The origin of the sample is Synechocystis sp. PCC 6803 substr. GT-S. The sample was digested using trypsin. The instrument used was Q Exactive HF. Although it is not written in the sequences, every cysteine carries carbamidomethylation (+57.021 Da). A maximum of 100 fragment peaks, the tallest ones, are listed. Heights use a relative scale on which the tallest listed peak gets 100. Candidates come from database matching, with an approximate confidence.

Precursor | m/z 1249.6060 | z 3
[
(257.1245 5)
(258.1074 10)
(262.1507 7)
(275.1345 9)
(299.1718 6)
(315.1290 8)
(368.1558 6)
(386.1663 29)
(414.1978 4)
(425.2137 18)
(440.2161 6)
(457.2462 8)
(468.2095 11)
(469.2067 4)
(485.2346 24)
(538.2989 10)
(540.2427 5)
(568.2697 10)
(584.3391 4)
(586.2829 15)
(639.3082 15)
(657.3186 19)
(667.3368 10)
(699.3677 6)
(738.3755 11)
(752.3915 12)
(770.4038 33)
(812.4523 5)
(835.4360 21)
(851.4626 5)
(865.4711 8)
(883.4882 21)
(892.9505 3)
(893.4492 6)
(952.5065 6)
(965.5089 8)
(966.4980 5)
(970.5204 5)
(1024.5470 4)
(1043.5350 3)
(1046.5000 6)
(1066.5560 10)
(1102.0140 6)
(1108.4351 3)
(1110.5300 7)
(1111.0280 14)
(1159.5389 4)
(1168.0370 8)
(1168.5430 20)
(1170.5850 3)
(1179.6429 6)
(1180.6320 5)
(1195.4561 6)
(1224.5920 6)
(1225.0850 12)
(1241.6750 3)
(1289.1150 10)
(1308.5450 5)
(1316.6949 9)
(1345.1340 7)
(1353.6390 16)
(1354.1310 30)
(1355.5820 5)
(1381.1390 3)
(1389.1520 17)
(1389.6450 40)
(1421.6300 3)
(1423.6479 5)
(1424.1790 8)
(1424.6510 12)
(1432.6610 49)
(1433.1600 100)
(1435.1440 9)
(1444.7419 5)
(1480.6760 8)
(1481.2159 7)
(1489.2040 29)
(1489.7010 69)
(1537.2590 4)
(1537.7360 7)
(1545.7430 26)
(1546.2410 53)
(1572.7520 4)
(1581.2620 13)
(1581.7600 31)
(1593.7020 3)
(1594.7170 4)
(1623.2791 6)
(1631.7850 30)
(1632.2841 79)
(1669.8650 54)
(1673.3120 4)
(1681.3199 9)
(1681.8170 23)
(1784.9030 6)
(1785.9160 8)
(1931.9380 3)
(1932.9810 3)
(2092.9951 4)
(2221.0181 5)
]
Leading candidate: ADAQVTALLSAEEIDQCFDPQQHLTNLAEIYSR
Match probability: 99%
Runners-up: none close
Modified residues: only the fixed ones; Chemical formula: C161H252N44O57S; Calculated mass: 3745.7894 Da; Precursor error: +1.8 ppm; Species: Synechocystis sp.; Observed mass: 3745.796 Da; Order not shown by the fragments: A1-A3, A11-E12, C17-F18, P20-Q21, S32-R33
Fragment ions:
- 257.12: QQ internal
- 258.11: b3+
- 262.15: y2+
- 299.17: AQV internal
- 315.13: DAQ internal
- 368.16: b4-H2O+
- 386.17: b4+
- 414.20: DAQV internal
- 425.21: y3+
- 468.21: b5-NH3+
- 469.21: DPQQ internal
- 485.23: b5+
- 538.30: y4+
- 568.27: b6-H2O+
- 586.28: b6+
- 639.31: b7-H2O+
- 657.32: b7+
- 667.34: y5+
- 738.38: y6+
- 752.39: b8-H2O+
- 770.40: b8+
- 835.44: y14++
- 851.46: y7+
- 865.47: b9-H2O+
- 883.49: b9+
- 892.95: y15++
- 893.45: y15++ M+1
- 952.51: b10-H2O+
- 965.51: y8+
- 970.52: b10+
- 1046.50: y17++
- 1066.56: y9+
- 1102.01: y18-NH3++
- 1110.53: y18++
- 1111.03: y18++ M+1
- 1159.54: y19-NH3++
- 1168.04: y19++
- 1168.54: y19++ M+1
- 1179.64: y10+
- 1224.59: y20++
- 1225.09: y20++ M+1
- 1289.12: y21++
- 1316.69: y11+
- 1389.15: y23++
- 1389.65: y23++ M+1
- 1423.65: y24-H2O++
- 1432.66: y24++
- 1433.16: y24++ M+1
- 1444.74: y12+
- 1480.68: y25-NH3++
- 1489.20: y25++
- 1489.70: y25++ M+1
- 1545.74: y26++
- 1546.24: y26++ M+1
- 1572.75: y27-NH3++
- 1581.26: y27++
- 1581.76: y27++ M+1
- 1623.28: y28-NH3++
- 1631.79: y28++
- 1632.28: y28++ M+1
- 1669.87: y14+
- 1681.32: y29++
- 1681.82: y29++ M+1
- 1784.90: y15+
- 1785.92: y15+ M+1